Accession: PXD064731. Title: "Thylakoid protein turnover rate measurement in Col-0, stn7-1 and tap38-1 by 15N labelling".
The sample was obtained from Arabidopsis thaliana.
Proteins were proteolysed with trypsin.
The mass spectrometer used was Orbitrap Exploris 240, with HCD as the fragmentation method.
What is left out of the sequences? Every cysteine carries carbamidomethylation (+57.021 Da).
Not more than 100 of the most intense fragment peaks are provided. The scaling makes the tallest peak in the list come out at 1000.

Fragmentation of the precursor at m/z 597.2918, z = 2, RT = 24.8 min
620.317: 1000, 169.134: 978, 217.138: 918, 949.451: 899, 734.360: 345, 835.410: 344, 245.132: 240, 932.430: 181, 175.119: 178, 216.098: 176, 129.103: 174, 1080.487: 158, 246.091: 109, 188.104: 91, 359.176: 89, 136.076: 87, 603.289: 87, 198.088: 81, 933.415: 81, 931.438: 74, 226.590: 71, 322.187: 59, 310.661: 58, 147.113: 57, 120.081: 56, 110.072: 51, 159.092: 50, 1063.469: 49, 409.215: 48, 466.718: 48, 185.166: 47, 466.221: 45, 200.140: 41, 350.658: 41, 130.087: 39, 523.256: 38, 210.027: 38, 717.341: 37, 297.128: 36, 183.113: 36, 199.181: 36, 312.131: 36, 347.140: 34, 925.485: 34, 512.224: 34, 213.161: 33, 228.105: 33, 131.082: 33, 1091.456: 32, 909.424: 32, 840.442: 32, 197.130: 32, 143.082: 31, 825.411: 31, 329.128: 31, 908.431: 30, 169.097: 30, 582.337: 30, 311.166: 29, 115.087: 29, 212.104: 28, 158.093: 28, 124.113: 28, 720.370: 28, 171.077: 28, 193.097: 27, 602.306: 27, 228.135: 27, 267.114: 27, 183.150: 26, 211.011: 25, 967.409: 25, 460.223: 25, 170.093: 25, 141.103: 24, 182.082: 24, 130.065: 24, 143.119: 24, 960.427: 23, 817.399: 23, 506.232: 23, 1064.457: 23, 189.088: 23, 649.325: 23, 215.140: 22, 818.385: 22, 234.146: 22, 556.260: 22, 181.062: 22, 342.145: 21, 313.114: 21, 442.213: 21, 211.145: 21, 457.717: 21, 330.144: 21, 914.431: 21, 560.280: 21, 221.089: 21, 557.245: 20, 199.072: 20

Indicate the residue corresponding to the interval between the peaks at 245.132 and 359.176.
It works out to 114.044, which fits asparagine (N) (residue mass 114.043).

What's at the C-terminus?
Arginine, written R.

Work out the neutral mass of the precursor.
Evaluating 2 × (m/z − 1.00728) gives 1192.569 Da.

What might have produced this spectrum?
  LMNTNPNSFR 99%

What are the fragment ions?
175.119 [y1]; 322.187 [y2]; 620.317 [y5]; 310.661 [y5(2+)]; 734.360 [y6]; 835.410 [y7]; 949.451 [y8]; 1080.487 [y9]; 245.132 [b2]; 359.176 [b3]; 460.223 [b4]; 158.093 [y1-NH3]; 506.232 [y4-NH3]; 602.306 [y5-H2O]; 603.289 [y5-NH3]; 817.399 [y7-H2O]; 818.385 [y7-NH3]; 931.438 [y8-H2O]; 932.430 [y8-NH3]; 466.221 [y8-H2O(2+)]; 466.718 [y8-NH3(2+)]; 1063.469 [y9-NH3]; 342.145 [b3-NH3]; 442.213 [b4-H2O]; 556.260 [b5-H2O]; 557.245 [b5-NH3]; 217.138 [a2]; 188.104 [internal-NT-CO]; 198.088 [internal-NT-H2O]; 212.104 [internal-NP]; 216.098 [internal-NT]; 246.091 [internal-MN]; 312.131 [internal-NTN-H2O]; 329.128 [internal-MNT-H2O]; 330.144 [internal-NTN]; 347.140 [internal-MNT]; 120.081 [immonium F]

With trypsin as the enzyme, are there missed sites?
Missed sites: 0.

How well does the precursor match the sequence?
Referenced to the computed m/z of 597.2902, the error is +2.6 ppm.

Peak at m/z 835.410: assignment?
mz=835.410; ion=y7; description=the last 7 residues (TNPNSFR), charge 1+

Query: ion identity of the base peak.
Peak at m/z 620.317, assigned y5: the last 5 residues (PNSFR), charge 1+.